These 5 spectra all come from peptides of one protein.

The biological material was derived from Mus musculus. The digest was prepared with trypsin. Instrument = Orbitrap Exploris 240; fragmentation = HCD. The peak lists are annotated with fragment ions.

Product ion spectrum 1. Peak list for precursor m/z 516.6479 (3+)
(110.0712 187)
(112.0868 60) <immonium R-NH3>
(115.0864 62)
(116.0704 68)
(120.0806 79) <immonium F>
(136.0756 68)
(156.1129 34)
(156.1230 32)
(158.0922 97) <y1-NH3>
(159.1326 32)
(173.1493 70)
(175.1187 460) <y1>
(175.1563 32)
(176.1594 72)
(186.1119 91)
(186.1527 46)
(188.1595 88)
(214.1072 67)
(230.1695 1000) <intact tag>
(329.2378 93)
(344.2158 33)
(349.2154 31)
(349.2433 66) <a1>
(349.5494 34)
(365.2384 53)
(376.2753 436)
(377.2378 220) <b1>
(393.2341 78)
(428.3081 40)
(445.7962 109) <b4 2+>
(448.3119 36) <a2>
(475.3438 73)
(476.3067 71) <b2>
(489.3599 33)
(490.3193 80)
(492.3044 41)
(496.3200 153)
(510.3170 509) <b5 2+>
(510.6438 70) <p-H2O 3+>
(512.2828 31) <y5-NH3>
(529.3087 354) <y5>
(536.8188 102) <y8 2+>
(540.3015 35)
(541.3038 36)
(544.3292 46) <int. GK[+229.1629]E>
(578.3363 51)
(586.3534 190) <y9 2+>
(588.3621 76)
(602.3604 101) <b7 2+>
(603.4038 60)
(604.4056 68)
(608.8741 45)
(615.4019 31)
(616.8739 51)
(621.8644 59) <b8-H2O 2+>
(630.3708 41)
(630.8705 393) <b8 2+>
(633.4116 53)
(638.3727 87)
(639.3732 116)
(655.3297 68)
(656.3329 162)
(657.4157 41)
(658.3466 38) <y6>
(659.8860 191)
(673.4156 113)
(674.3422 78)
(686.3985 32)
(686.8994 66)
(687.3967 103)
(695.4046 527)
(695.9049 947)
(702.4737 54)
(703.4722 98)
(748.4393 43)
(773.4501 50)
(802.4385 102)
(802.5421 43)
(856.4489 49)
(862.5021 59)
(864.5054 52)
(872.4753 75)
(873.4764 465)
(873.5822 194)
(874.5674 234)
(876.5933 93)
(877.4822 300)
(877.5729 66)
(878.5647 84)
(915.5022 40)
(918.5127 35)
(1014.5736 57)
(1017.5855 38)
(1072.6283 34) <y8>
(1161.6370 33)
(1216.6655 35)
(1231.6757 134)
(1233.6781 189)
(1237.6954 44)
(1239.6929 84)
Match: [+229.1629]-FVGK[+229.1629]EPSGLR
Est. probability: 0.99

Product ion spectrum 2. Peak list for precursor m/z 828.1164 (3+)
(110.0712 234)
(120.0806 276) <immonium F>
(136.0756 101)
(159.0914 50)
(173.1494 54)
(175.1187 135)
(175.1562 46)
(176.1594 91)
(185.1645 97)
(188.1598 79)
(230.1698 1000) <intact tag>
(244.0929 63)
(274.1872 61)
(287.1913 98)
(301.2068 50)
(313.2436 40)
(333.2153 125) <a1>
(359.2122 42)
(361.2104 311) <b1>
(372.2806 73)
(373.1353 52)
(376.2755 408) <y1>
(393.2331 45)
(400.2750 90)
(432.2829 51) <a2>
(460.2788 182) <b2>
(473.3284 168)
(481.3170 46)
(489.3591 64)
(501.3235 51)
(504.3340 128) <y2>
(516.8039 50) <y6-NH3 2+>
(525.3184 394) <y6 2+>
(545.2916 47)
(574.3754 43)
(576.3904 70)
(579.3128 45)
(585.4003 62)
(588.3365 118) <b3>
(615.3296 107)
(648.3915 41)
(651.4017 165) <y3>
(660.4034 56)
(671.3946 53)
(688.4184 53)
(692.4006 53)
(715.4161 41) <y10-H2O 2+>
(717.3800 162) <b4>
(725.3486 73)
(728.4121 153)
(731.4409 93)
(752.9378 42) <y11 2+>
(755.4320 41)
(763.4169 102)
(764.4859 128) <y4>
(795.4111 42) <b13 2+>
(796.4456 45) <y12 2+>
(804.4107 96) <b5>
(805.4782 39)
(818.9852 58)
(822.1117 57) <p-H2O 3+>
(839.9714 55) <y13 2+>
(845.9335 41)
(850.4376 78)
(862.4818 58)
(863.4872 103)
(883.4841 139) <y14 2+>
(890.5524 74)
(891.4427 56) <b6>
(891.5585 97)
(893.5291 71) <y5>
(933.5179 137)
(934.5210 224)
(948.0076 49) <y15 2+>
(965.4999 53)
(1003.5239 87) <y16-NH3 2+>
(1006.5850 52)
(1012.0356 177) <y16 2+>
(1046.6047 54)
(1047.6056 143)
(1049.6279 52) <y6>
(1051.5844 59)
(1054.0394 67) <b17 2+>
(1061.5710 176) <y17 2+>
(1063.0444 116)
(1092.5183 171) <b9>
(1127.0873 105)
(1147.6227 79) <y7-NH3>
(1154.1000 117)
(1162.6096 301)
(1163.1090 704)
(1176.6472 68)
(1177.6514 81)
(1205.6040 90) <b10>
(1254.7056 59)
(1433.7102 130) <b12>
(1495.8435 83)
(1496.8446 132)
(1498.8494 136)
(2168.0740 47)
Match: [+229.1629]-MVQESSSGGLLDRELFQK[+229.1629]
Est. probability: 0.99

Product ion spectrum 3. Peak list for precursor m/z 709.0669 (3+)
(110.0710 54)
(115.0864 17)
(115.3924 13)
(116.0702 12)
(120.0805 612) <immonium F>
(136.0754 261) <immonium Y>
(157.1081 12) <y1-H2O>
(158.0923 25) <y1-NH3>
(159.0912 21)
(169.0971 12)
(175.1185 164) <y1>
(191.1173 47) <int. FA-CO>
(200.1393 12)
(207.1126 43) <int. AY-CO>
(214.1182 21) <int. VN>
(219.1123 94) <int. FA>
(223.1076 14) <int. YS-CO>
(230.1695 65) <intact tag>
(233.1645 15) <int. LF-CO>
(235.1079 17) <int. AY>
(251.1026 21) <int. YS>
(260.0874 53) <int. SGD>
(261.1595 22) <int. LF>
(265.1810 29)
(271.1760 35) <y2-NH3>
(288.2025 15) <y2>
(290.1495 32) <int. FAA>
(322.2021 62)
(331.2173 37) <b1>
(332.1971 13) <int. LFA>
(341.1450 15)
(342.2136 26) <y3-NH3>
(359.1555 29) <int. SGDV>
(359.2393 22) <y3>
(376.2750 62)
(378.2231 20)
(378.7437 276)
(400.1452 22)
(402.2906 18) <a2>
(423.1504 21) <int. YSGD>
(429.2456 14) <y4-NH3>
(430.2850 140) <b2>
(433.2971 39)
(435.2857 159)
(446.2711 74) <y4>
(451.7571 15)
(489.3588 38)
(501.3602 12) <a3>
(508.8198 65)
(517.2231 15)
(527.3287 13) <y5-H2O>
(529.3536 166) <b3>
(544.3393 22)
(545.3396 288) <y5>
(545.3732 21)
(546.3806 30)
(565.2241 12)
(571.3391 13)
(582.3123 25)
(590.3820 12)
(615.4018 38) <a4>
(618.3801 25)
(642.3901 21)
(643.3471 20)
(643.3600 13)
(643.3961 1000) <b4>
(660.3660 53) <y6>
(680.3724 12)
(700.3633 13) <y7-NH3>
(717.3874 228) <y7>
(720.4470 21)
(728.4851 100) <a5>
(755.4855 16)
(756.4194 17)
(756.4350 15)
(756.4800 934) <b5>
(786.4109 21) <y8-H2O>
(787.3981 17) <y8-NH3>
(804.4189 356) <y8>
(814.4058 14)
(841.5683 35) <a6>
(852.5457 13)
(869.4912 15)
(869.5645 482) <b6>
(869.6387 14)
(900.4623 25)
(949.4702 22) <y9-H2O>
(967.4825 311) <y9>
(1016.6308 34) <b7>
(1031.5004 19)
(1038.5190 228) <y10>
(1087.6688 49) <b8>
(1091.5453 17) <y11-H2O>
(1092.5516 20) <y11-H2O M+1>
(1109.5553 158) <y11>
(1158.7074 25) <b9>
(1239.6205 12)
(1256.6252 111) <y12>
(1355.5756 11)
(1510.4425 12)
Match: [+229.1629]-TVVNLLFAAYSGDVSALR
Est. probability: 0.99

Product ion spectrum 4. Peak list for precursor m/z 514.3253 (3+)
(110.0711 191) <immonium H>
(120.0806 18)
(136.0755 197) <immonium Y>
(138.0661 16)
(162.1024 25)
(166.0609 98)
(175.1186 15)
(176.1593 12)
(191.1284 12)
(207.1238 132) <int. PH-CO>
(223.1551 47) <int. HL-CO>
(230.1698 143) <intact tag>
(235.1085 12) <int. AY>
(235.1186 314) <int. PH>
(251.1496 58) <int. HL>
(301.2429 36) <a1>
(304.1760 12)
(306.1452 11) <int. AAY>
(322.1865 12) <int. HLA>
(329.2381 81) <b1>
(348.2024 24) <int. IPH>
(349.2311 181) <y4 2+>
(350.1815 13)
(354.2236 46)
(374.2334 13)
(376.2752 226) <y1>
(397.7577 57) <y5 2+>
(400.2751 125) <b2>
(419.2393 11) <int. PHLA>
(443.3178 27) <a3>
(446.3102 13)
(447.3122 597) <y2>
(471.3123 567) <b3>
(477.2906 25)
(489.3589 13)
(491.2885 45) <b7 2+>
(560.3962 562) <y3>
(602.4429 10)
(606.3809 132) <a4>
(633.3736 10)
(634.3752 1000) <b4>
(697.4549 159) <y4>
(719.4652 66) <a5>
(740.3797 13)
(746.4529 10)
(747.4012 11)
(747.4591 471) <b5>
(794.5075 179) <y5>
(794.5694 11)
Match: [+229.1629]-VAAYIPHLAK[+229.1629]
Est. probability: 0.99

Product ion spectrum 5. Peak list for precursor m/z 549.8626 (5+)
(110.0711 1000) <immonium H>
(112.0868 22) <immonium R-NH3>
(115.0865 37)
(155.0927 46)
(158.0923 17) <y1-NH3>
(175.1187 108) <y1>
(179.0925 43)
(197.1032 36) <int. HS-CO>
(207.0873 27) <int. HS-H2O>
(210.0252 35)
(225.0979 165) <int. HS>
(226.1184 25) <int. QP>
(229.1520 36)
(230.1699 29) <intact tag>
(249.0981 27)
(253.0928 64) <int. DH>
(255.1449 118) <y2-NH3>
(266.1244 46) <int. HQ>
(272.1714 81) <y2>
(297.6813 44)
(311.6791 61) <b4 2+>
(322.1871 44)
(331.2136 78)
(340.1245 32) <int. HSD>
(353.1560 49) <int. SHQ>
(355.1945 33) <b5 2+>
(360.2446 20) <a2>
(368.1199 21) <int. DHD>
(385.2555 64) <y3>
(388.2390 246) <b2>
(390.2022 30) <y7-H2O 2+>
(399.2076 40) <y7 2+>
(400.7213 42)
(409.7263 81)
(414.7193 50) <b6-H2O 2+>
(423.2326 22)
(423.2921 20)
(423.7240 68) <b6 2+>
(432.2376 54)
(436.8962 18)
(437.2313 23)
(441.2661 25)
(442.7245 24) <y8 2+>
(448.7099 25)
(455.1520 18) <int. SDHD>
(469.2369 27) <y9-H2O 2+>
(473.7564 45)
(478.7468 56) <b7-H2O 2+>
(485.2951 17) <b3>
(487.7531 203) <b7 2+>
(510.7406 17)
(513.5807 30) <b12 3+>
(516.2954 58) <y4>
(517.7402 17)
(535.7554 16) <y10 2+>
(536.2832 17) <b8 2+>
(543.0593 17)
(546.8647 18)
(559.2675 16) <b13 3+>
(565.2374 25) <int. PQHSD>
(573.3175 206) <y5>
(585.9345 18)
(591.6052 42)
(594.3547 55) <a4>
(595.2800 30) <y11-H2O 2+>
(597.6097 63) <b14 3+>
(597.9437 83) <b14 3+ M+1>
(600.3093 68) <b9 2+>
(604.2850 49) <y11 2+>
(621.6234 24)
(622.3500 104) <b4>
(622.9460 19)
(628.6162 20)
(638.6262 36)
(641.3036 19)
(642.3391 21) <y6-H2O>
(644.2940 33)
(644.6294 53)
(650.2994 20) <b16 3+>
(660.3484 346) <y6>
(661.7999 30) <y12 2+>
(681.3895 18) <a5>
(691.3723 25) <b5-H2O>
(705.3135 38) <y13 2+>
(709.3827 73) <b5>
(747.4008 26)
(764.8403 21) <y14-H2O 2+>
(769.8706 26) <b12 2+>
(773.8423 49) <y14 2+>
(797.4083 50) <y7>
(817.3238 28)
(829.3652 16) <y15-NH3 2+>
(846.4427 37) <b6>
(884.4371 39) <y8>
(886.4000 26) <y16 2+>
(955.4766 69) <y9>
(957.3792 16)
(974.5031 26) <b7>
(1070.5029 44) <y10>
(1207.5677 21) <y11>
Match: [+229.1629]-GTPHSHQPQHSDHDASHSGMLPR
Est. probability: 0.99

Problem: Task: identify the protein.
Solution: Glutaminase liver isoform, mitochondrial (Gls2, Q571F8).

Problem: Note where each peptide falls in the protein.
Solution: GTPHSHQPQHSDHDASHSGMLPR (49-71), MVQESSSGGLLDRELFQK (118-135), VAAYIPHLAK (179-188), FVGKEPSGLR (241-250), TVVNLLFAAYSGDVSALR (486-503).

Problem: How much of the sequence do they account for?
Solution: The covered part amounts to 79 of 602 residues (13%).